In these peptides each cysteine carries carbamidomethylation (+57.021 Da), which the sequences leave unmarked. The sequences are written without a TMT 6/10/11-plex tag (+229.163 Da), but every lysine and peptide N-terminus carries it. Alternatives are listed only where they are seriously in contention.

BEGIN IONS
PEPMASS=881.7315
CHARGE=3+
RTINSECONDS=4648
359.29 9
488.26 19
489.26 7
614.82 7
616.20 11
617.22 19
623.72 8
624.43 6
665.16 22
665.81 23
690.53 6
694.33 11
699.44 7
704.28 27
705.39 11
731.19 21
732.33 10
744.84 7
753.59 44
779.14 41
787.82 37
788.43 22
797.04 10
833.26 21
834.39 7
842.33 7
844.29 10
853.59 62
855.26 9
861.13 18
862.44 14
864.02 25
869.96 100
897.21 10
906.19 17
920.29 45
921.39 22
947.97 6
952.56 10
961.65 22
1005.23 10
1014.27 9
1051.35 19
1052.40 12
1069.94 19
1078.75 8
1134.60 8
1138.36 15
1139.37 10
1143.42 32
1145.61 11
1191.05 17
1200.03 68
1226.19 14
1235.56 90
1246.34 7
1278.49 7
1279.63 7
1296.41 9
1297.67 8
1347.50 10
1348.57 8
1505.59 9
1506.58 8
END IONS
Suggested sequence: SLGEDPDSDTTGTSMSESEELAR, 99%
Mods: only the fixed ones
Formula: C102[13C]4H172N27[15N]O48S
Intensity explained: 50%
Bond coverage: 12 of 22
Protein: Opioid growth factor receptor (Ogfr, Q99PG2)
Location: 601-623
Taxon: Mus musculus
Order not fixed by the main ion series: S1-E4, P6-T10, G12-T13, L21-R23
Ion assignments: 853.59 b15-H2O(2+); 920.29 y8; 753.59 b13(2+); 787.82 b14-H2O(2+); 1143.42 b20(2+); 704.28 y6; 665.16 b11-H2O(2+); 921.39 y8 isotope; 833.26 y7; 731.19 b5; 617.22 y5; 488.26 y4; 1051.35 y9; 906.19 b16(2+); 1138.36 y10; 862.44 b15(2+); 1052.40 y9 isotope; 616.20 b4; 705.39 y6 isotope; 732.33 b5 isotope; 1139.37 y10 isotope; 797.04 b14(2+); 1347.50 b11; 1296.41 y12; 1014.27 y19(2+) or b18(2+); 1505.59 b13; 1348.57 b11 isotope; 1506.58 b13 isotope; 623.72 b10(2+); 489.26 y4 isotope; 834.39 y7 isotope; 1278.49 y12-H2O; 699.44 y13(2+); 1246.34 b10; 947.97 y18-H2O(2+)

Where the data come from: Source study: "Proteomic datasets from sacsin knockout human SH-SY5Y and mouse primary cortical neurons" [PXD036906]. Sample species: Mus musculus. The study asks how loss of sacsin, the protein mutated in the inherited cerebellar ataxia ARSACS, causes cellular deficits. Sacsin knockout and wild type human SH-SY5Y cells and mouse primary cortical neurons were profiled by proteome, phosphoproteome, kinome and surfaceome analyses. The single run here is a TMT-multiplexed primary neuron proteome search result that combines both genotypes. The enzyme used for digestion was trypsin. The data were collected using CID fragmentation. Fragment masses are of low resolution, good to about 0.5 m/z.